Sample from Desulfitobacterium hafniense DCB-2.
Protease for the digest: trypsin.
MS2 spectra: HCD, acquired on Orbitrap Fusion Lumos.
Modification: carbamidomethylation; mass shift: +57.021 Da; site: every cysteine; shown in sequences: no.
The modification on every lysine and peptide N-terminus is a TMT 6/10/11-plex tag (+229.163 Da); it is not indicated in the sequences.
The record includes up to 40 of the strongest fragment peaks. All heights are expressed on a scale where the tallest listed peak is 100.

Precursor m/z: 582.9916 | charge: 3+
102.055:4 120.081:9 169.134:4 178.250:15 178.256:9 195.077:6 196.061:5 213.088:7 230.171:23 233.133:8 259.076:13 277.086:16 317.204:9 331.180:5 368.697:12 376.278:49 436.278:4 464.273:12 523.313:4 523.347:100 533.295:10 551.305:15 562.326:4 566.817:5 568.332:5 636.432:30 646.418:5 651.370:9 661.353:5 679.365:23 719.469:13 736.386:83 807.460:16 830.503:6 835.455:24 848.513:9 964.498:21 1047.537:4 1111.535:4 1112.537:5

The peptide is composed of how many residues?
A total of 11 residues.

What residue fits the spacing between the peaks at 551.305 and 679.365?
Subtraction gives 128.060, which matches the residue mass of glutamine (Q) (128.059).

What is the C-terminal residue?
It is lysine (K).

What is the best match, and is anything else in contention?
SFSQGVEM[Oxidation]IFK, firm

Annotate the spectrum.
102.055 (E immonium), 120.081 (F immonium), 230.171 (cleaved tag), 259.076 (int EM[Oxidation]-18), 277.086 (int EM[Oxidation]), 317.204 (b1), 376.278 (y1), 436.278 (a2), 464.273 (b2), 523.313 (a3), 523.347 (y2), 533.295 (b3-18), 551.305 (b3), 636.432 (y3), 651.370 (a4), 661.353 (b4-18), 679.365 (b4), 719.469 (y4-64), 736.386 (b5), 807.460 (a6), 835.455 (b6), 848.513 (y5-64), 964.498 (b7), 1047.537 (b8-64), 1111.535 (b8), 1112.537 (b8 M+1)

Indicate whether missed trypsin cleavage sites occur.
There are none.